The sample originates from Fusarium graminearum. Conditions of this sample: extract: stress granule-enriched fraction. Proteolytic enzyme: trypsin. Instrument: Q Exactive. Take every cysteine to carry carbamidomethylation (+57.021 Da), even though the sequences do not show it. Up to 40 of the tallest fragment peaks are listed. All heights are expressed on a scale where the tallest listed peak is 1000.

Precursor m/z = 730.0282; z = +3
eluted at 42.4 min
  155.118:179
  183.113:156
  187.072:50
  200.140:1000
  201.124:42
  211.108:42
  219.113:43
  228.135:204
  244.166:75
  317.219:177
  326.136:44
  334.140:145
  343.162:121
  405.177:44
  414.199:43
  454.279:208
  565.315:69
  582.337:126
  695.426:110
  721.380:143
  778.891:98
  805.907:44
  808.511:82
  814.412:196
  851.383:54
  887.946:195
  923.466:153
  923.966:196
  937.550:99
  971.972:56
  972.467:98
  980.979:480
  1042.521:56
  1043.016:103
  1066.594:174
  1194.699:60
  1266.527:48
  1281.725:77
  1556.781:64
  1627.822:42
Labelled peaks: 317.219 y3 | 454.279 y4 | 582.337 y5 | 695.426 y6 | 808.511 y7 | 937.550 y8 | 1066.594 y9 | 1194.699 y10 | 1281.725 y11 | 721.380 y12 2+ | 1556.781 y13 | 778.891 y13 2+ | 1627.822 y14 | 814.412 y14 2+ | 887.946 y15 2+ | 923.466 y16 2+ | 980.979 y17 2+ | 228.135 b2 | 343.162 b3 | 414.199 b4 | 565.315 y5-NH3 | 805.907 y14-NH3 2+ | 971.972 y17-H2O 2+ | 972.467 y17-NH3 2+ | 211.108 b2-NH3 | 326.136 b3-NH3 | 200.140 a2 | 187.072 internal-DA | 219.113 internal-AF | 334.140 internal-DAF | 405.177 internal-DAFA | 923.966 y16 2+ isotope
Leading candidate: NIDAFADCSKEELIQHGLK
Confidence: 0.99
Modifications: only the fixed ones | Monoisotopic mass: 2187.0630 Da | Intensity explained: 87% | Taxon: Gibberella zeae | Order not fixed by the main ion series: N1-I2, G17-K19